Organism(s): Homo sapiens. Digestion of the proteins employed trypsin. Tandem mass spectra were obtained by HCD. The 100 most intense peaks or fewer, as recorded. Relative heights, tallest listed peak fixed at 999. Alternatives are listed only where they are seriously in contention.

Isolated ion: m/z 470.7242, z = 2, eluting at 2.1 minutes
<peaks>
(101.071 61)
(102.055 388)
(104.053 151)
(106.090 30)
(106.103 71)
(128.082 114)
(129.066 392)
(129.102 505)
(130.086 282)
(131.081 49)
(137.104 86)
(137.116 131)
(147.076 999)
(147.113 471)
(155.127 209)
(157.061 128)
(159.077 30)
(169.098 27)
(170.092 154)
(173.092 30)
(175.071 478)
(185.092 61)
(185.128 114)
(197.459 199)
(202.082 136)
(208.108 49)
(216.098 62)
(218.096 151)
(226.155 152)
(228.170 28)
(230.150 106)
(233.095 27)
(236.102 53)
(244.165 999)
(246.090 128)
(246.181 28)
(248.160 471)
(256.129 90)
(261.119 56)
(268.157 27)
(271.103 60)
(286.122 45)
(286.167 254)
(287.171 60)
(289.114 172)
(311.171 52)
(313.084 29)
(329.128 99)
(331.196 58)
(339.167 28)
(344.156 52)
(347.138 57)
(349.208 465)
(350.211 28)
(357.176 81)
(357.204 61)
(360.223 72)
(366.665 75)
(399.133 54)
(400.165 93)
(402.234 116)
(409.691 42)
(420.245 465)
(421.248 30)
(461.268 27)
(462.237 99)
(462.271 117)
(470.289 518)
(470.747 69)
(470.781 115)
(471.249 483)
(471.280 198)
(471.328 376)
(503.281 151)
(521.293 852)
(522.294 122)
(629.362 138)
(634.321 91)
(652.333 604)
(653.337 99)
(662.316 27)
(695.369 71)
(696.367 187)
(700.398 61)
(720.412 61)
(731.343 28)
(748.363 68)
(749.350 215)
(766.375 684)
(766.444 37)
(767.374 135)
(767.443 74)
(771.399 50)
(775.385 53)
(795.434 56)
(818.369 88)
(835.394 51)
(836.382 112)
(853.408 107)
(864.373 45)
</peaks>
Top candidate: SSNMTATTK (confidence 0.99)
Modified residues: none | Formula: C36H65N11O16S | Theoretical neutral mass: 939.4331 Da | Error: +0.7 ppm | Matched intensity: 54% | Backbone bonds with an ion: 8 of 8 | Source protein: Cytoskeleton-associated protein 2 (CKAP2, Q8WWK9) | Organism: Homo sapiens | Precursor neutral mass: 939.434 Da | Order taken from the database: none
Matched peaks: 104.053 = M immonium, 129.102 = y1-H2O, 130.086 = y1-NH3, 147.076 = a2, 147.113 = y1, 157.061 = b2-H2O, 173.092 = int(TA), 175.071 = b2, 202.082 = int(SN), 218.096 = int(NM-CO), 230.150 = y2-H2O, 233.095 = int(MT), 246.090 = int(NM), 248.160 = y2, 261.119 = a3, 271.103 = b3-H2O, 289.114 = b3, 329.128 = int(NMT-H2O), 331.196 = y3-H2O, 347.138 = int(NMT), 349.208 = y3, 350.211 = y3 isotope, 402.234 = y4-H2O, 420.245 = y4, 421.248 = y4 isotope, 503.281 = y5-H2O, 521.293 = y5, 522.294 = y5 isotope, 634.321 = y6-H2O, 652.333 = y6, 653.337 = y6 isotope, 748.363 = y7-H2O, 749.350 = y7-NH3, 766.375 = y7, 767.374 = y7 isotope, 835.394 = y8-H2O, 836.382 = y8-NH3, 853.408 = y8